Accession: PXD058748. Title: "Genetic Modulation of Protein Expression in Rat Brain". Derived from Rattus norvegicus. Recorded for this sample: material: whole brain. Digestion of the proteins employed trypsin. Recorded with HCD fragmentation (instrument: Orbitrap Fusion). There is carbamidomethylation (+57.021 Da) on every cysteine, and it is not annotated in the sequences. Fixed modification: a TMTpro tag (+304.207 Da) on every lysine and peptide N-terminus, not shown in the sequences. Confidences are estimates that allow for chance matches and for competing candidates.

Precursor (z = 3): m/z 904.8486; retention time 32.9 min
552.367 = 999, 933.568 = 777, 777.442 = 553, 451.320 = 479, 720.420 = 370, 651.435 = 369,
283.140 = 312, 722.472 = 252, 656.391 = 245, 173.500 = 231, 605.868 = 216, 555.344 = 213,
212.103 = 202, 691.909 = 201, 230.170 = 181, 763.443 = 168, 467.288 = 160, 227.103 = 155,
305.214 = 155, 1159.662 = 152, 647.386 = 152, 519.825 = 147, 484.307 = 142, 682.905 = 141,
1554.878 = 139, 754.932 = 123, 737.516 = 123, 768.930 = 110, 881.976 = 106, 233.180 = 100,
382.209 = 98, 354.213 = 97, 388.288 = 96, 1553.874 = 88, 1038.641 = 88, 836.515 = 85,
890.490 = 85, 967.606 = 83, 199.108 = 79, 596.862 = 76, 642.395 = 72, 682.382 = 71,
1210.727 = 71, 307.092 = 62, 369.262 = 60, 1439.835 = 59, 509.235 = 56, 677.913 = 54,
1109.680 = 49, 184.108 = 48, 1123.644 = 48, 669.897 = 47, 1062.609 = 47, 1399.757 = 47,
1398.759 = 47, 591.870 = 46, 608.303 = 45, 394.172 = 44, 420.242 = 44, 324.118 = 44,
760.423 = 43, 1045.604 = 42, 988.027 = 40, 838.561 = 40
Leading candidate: KTEAATTAGNPEPNAVTK
How sure: 0.99
Calculated monoisotopic mass: 2711.5275 Da
Backbone bonds with an ion: 17 of 17
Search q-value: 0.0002
Source protein: Microtubule-associated protein (Map4, A0A8I6ART8)
Observed mass: 2711.524 Da
Peaks accounted for:
451.320 → y_1
552.367 → y_2
651.435 → y_3
722.472 → y_4
836.515 → y_5
933.568 → y_6
467.288 → y_6^2+
1062.609 → y_7
1159.662 → y_8
737.516 → b_1
369.262 → b_1^2+
838.561 → b_2
967.606 → b_3
484.307 → b_3^2+
1038.641 → b_4
519.825 → b_4^2+
1109.680 → b_5
555.344 → b_5^2+
1210.727 → b_6
605.868 → b_6^2+
656.391 → b_7^2+
691.909 → b_8^2+
1439.835 → b_9
720.420 → b_9^2+
1553.874 → b_10
777.442 → b_10^2+
890.490 → b_12^2+
596.862 → b_6-H2O^2+
647.386 → b_7-H2O^2+
682.905 → b_8-H2O^2+
768.930 → b_10-NH3^2+
881.976 → b_12-NH3^2+
184.108 → int. NP-CO
199.108 → int. PE-CO
212.103 → int. NP
227.103 → int. PE
283.140 → int. PNA
382.209 → int. PNAV
509.235 → int. PEPNA
608.303 → int. PEPNAV
305.214 → tag ion
1554.878 → b_10 13C